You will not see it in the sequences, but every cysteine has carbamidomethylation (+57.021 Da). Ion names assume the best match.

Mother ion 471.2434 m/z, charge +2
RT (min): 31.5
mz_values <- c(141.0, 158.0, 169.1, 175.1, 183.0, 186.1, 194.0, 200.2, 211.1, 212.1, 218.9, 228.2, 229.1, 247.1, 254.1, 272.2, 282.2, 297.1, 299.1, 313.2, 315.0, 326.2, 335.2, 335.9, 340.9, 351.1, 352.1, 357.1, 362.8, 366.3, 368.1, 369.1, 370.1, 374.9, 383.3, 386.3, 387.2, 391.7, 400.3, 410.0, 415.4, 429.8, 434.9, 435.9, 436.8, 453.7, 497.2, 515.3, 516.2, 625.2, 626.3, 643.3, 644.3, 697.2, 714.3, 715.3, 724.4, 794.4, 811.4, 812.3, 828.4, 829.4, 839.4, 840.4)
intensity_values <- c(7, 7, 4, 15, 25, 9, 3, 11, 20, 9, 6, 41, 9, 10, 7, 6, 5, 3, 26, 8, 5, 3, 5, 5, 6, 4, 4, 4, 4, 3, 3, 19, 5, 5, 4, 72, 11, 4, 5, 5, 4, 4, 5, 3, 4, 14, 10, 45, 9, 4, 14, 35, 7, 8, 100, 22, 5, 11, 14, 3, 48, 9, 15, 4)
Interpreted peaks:
158.0	y1-17
175.1	y1
200.2	a2
211.1	b2-17
228.2	b2
272.2	y2-17
282.2	b3-17
299.1	b3
313.2	y5-18(2+)
368.1	y3-18
369.1	y3-17
370.1	y3-17 isotope
386.3	y3
387.2	y3 isotope
497.2	y4-18
515.3	y4
516.2	y4 isotope
626.3	y5-17
643.3	y5
644.3	y5 isotope
697.2	y6-17
714.3	y6
715.3	y6 isotope
811.4	y7-17
812.3	y7-17 isotope
828.4	y7
829.4	y7 isotope
Matches: {"LNAQEPNR": "99%"}
Mods: none
Molecular formula: C38H64N14O14
Theoretical neutral mass: 940.4726 Da
Intensity explained: 71%
Bonds covered: 6 of 7
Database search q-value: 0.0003
Stretches of unproven order: P6-N7

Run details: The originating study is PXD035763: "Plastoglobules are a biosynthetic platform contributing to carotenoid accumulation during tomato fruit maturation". Sampled organism(s): Solanum lycopersicum. The sample: strain: Micro-Tom; material: fruit plastoglobules. Digestion was done with trypsin. Run on Orbitrap Exploris 480. Fragment masses are of low resolution, good to about 0.5 m/z.